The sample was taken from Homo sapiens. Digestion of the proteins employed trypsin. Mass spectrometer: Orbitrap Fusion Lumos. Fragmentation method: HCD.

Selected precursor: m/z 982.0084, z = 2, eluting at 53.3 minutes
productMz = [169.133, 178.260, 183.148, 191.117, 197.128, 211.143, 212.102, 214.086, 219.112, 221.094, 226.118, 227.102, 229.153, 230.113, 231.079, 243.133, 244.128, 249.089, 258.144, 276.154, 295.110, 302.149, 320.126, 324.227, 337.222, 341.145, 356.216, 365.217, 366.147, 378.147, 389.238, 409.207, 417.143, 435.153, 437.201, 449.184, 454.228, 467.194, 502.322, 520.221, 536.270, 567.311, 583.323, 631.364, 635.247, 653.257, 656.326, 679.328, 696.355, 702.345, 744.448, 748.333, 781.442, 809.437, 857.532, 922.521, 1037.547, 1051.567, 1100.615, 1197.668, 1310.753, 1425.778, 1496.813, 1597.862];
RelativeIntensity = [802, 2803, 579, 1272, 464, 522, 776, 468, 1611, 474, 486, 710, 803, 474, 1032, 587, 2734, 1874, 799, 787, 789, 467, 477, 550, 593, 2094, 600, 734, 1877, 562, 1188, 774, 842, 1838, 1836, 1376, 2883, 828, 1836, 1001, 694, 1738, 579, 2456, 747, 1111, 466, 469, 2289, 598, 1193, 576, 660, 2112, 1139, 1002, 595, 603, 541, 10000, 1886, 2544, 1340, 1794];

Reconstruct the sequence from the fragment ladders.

With a charge of 2+, the precursor at m/z 982.0084 amounts to 1962.002 Da as a neutral molecule.

Reading the y ions from the C-terminus, with water plus a proton (19.018) as the start:
y2 276.154: +257.136 = tentatively A + W, or E + K, or R + T, order unknown
y3 389.238: +113.084 = L/I
y4 502.322: +113.084 = L/I
y5 631.364: +129.042 = E
y6 744.448: +113.084 = L/I
y7 857.532: +113.084 = L/I
y9 1100.615: +243.083 = tentatively D + Q, or E + N, or G + W, order unknown
y10 1197.668: +97.053 = P
y11 1310.753: +113.085 = L/I
y12 1425.778: +115.025 = D
y13 1496.813: +71.035 = A
y14 1597.862: +101.049 = T
Whole peptide (MH+) minus the last y ion: 365.15 = residues left unassigned

We read the b series from the N-terminus, starting from a proton (1.007):
b2 219.112: +218.105 = tentatively A + F, order unknown
b3 366.147: +147.035 = M(+15.99)
b4 467.194: +101.047 = T
b? 653.257: +186.063 = tentatively W, or A + D, or E + G, order unknown

That gives <218.105>M[Oxidation]TADLP<243.083>LLELL<257.136>; these steps do not settle the rest. L = Leu or Ile.

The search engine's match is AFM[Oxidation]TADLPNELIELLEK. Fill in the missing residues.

218.105 Da is AF, whose residues add up to 218.106.
243.083 Da is NE, whose residues add up to 243.086.
257.136 Da is EK, whose residues add up to 257.138.
Whole peptide: calculated 1962.002 Da, measured 1962.002.

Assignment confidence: confident, 99%
Peak labels:
276.154: y2
389.238: y3
502.322: y4
631.364: y5
744.448: y6
857.532: y7
1100.615: y9
1197.668: y10
1310.753: y11
1425.778: y12
1496.813: y13
1597.862: y14
219.112: b2
366.147: b3
467.194: b4
653.257: b6
258.144: y2-H2O
302.149: b3-CH4SO
449.184: b4-H2O
520.221: b5-H2O
635.247: b6-H2O
702.345: b7-CH4SO
748.333: b7-H2O
191.117: a2
183.148: int LP-CO
211.143: int LP
212.102: int PN
221.094: int M[Oxidation]T-CO
231.079: int M[Oxidation]T-H2O
243.133: int EL
249.089: int M[Oxidation]T
295.110: int FM[Oxidation]
320.126: int M[Oxidation]TA
341.145: int PNE
356.216: int ELI
435.153: int M[Oxidation]TAD
454.228: int LPNE
567.311: int PNELI
696.355: int PNELIE